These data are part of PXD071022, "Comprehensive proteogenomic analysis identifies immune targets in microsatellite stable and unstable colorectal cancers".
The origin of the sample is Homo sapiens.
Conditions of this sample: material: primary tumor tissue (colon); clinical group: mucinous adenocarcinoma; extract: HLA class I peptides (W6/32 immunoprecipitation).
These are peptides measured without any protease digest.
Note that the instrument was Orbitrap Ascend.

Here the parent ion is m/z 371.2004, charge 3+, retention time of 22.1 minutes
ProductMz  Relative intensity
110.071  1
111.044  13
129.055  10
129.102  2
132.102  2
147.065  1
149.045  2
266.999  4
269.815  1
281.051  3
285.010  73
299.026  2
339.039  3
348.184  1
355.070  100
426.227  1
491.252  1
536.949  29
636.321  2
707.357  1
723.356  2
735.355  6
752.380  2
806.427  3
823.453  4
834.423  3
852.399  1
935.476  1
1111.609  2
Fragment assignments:
110.071,immonium H
132.102,y1
426.227,b7++
735.355,b6-NH3
752.380,b6
834.423,b7-NH3
Ranked matches:
1. KTDHRNVEL (0.90)
Modifications: none
Elemental formula: C46H78N16O16
Calculated monoisotopic mass: 1110.5782 Da
Share of listed intensity explained: 6%
Cleavages seen: 3 of 8
Order not shown by the fragments: K1-N6